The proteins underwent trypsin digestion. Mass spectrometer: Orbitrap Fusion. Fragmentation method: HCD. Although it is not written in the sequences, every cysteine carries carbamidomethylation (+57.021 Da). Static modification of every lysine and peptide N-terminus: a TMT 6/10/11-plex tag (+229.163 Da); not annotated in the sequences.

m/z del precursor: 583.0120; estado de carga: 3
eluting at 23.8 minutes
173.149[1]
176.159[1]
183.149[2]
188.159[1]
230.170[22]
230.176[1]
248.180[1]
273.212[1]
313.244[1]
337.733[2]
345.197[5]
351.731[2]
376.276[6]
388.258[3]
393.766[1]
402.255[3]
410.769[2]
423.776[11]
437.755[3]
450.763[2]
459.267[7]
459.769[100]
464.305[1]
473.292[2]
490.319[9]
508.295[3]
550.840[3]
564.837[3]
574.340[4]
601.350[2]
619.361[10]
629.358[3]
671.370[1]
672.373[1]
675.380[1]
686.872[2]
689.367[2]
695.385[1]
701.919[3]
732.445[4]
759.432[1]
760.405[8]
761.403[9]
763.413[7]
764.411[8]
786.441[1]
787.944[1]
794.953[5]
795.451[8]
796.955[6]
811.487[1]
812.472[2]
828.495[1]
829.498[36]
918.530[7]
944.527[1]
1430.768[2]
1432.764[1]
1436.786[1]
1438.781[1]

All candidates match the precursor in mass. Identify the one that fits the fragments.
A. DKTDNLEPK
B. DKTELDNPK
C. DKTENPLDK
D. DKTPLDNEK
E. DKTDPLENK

It is E, DKTDPLENK. The matched b and y ions number 9 for A, 6 for B, 6 for C, 8 for D and 15 for E.

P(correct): 0.99
Explained peaks: 376.276 -> y1 +K; 490.319 -> y2 +N; 619.361 -> y3 +E; 732.445 -> y4 +L; 829.498 -> y5 +P; 944.527 -> y6 +D; 701.919 -> y8²⁺ +KT; 345.197 -> b1 +D; 351.731 -> b2²⁺ +K; 402.255 -> b3²⁺ +T; 918.530 -> b4 +D; 459.769 -> b4²⁺; 508.295 -> b5²⁺ +P; 564.837 -> b6²⁺ +L; 629.358 -> b7²⁺ +E; 473.292 -> y2-NH3; 601.350 -> y3-H2O; 811.487 -> y5-H2O; 812.472 -> y5-NH3; 450.763 -> b4-H2O²⁺; 574.340 -> int KTD; 230.170 -> tag ion